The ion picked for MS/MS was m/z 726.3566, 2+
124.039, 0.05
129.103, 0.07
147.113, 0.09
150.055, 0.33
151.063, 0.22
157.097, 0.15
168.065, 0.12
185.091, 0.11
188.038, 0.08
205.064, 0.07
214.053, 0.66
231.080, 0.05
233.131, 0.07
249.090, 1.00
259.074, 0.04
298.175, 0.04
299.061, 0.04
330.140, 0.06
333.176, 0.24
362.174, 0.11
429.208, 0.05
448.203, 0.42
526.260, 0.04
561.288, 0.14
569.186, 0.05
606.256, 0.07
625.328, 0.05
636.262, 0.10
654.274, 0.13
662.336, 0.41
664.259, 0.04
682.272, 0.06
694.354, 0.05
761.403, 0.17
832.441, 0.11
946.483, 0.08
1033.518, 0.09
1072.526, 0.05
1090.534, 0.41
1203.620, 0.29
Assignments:
- 129.103: y1-H2O
- 147.113: y1
- 185.091: b2-CH4SO
- 231.080: b2-H2O
- 249.090: b2
- 298.175: b3-CH4SO
- 330.140: GSNA internal
- 333.176: y3
- 362.174: b3
- 448.203: y4
- 561.288: y5
- 662.336: y6
- 694.354: prec-CH4SO++
- 761.403: y7
- 832.441: y8
- 946.483: y9
- 1033.518: y10
- 1072.526: y11-H2O
- 1090.534: y11
- 1203.620: y12
Peptide matches:
#1 TM(ox)IGSNAVTIN(deam)GEK: 99%
Formula: C59H102N16O24S
Intensity explained: 62%
Observed mass: 1450.699 Da

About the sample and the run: Enzyme: trypsin. MS2 spectra: HCD, acquired on Q Exactive.